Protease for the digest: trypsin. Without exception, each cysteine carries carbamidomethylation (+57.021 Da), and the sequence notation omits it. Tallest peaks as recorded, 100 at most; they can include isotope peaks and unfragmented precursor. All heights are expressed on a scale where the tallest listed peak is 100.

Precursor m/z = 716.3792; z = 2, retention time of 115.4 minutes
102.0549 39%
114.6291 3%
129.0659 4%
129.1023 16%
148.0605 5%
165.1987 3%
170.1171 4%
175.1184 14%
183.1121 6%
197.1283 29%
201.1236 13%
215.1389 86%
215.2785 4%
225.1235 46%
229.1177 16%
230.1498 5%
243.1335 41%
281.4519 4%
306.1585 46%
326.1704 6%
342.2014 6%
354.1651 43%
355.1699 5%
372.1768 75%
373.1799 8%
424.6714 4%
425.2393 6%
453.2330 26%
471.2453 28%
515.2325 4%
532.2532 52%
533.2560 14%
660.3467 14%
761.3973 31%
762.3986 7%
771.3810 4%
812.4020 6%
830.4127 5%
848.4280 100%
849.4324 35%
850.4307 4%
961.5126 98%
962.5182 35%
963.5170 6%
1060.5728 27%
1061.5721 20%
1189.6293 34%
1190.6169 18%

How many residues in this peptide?
Its length is 12 residues.

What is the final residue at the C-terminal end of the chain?
It is arginine (R).

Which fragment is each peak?
y(1) +R = 175.1184 | y(2) +M = 306.1585 | y(4) +PE = 532.2532 | y(5) +K = 660.3467 | y(6) +T = 761.3973 | y(7) +S = 848.4280 | y(8) +L = 961.5126 | y(9) +V = 1060.5728 | y(10) +E = 1189.6293 | b(2) +EI = 243.1335 | b(3) +E = 372.1768 | b(4) +V = 471.2453 | y(4)-NH3 = 515.2325 | y(7)-H2O = 830.4127 | b(2)-H2O = 225.1235 | b(3)-H2O = 354.1651 | b(4)-H2O = 453.2330 | a(1) = 102.0549 | a(2) = 215.1389 | internal-LS-H2O = 183.1121 | internal-LS = 201.1236 | internal-EV = 229.1177 | internal-TK = 230.1498 | internal-IEV = 342.2014 | b(3)-H2O M+1 = 355.1699 | b(3) M+1 = 373.1799 | y(4) M+1 = 533.2560 | y(6) M+1 = 762.3986 | y(7) M+1 = 849.4324 | y(7) M+2 = 850.4307 | y(8) M+1 = 962.5182 | y(8) M+2 = 963.5170 | y(9) M+1 = 1061.5721

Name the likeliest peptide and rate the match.
1) EIEVLSTKPEMR: high, 99%

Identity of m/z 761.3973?
mz=761.3973; ion=y(6); description=the last 6 residues (TKPEMR), charge 1+

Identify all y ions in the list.
y1, y2, y4, y5, y6, y7, y8, y9 and y10.